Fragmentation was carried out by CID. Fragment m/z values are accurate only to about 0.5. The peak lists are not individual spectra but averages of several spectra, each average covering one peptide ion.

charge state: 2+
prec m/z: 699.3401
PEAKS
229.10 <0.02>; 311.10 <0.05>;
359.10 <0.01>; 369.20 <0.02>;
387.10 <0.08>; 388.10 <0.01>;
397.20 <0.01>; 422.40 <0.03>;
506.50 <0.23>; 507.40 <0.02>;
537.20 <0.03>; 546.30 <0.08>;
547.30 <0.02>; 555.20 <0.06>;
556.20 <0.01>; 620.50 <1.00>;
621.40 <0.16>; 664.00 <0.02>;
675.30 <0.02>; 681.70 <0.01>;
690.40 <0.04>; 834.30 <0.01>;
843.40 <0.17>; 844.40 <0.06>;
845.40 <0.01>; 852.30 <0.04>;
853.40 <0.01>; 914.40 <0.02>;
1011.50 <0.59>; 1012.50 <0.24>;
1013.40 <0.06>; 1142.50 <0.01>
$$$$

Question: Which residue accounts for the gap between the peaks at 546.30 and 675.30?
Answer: Observed difference: 129.00. Matching residue: glutamate (E). Residue mass: 129.04.

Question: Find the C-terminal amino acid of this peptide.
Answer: Lysine, i.e. K.

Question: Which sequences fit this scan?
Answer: ASPMPAPAEPSSQK [0.99]

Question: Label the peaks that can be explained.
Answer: 387.10 [b4], 388.10 [b4 isotope], 422.40 [y8^2], 506.50 [y10^2], 537.20 [b6-H2O], 546.30 [y5], 547.30 [y5 isotope], 555.20 [b6], 556.20 [b6 isotope], 620.50 [y12^2], 664.00 [y13^2], 675.30 [y6], 690.40 [precursor-H2O^2], 834.30 [b9-H2O], 843.40 [y8], 844.40 [y8 isotope], 852.30 [b9], 853.40 [b9 isotope], 1011.50 [y10], 1012.50 [y10 isotope]